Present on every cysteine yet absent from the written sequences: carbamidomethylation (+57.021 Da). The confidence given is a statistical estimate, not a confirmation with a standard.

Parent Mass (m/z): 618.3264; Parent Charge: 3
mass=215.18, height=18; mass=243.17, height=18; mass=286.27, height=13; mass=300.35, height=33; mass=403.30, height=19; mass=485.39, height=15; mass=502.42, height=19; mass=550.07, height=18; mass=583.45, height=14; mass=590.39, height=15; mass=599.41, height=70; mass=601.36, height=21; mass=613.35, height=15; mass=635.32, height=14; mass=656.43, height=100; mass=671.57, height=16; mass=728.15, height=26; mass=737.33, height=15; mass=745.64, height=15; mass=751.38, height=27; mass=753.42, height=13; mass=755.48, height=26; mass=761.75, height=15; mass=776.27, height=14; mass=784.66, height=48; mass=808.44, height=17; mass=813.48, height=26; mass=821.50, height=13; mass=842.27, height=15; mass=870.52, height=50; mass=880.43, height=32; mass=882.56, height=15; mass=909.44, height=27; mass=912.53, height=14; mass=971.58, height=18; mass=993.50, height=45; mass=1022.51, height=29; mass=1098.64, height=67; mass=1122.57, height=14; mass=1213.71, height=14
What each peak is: 656.43 = y6 | 599.41 = y5 | 1098.64 = b10 | 870.52 = y8 or y16(2+) | 784.66 = y14(2+) | 300.35 = y5(2+) | 755.48 = y7 | 403.30 = y3 | 502.42 = y4 | 971.58 = y9 | 550.07 = b10(2+) | 671.57 = y12(2+) | 882.56 = b8 | 842.27 = y15(2+) | 590.39 = b11-H2O(2+) | 1213.71 = y11 | 286.27 = b3 | 753.42 = b7
Best match: LGDPEKLETDVGPVIDR [very high]
Modifications: none | Chemical formula: C80H133N21O29 | Mass error: -0.2 ppm | Matched intensity: 56% | Backbone bonds with an ion: 11 of 16 | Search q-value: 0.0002 | Observed mass: 1851.957 Da | Order not shown by the fragments: L1-G2, P4-E5, T9-D10, I15-R17

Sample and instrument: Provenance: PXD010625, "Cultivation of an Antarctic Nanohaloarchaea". The digest was prepared with trypsin. MS/MS acquired on Orbitrap Fusion Lumos. MS2 resolution: low (0.5 m/z tolerance).